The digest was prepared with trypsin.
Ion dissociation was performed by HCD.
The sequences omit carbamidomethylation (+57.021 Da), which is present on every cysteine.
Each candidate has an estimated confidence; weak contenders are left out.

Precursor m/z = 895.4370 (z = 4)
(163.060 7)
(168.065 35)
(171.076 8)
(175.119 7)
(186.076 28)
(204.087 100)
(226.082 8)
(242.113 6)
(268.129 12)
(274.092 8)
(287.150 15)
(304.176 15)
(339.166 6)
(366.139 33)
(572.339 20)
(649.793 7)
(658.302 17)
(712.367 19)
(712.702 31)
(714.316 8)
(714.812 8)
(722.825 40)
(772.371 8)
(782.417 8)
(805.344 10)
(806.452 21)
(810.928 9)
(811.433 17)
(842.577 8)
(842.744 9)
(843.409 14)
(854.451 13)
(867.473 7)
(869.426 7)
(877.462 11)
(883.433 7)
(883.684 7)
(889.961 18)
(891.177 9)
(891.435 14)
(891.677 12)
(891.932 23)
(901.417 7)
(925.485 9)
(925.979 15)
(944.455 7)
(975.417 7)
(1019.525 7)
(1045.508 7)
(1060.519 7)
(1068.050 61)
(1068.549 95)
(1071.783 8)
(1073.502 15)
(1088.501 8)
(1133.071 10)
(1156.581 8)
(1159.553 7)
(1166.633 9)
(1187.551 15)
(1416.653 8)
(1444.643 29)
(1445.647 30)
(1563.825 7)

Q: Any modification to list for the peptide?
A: Nope.

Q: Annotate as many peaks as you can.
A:
  242.113 int SGP
  287.150 b2-NH3
  304.176 b2
  572.339 y5
  649.793 b11-NH3++
  658.302 b11++
  712.367 y22+++
  712.702 y22+++ isotope
  714.316 b12-NH3++
  714.812 b12-NH3++ isotope
  722.825 b12++
  772.371 b6
  782.417 y15++
  806.452 y7
  810.928 y16++
  811.433 y16++ isotope
  843.409 b7
  854.451 y17++
  889.961 y18++
  891.177 parent-NH3++++
  891.435 parent-NH3++++ isotope
  925.485 y19++
  925.979 y19++ isotope
  944.455 b8
  1019.525 y21++
  1045.508 a9
  1068.050 y22++
  1068.549 y22++ isotope
  1073.502 b9
  1159.553 a10
  1166.633 y10
  1187.551 b10
  1416.653 a12
  1444.643 b12
  1445.647 b12 isotope
  1563.825 y15

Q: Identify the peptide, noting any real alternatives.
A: FRPENQATENQEPSTAASGPASAATMKPHPTVQK
Probability correct: 0.99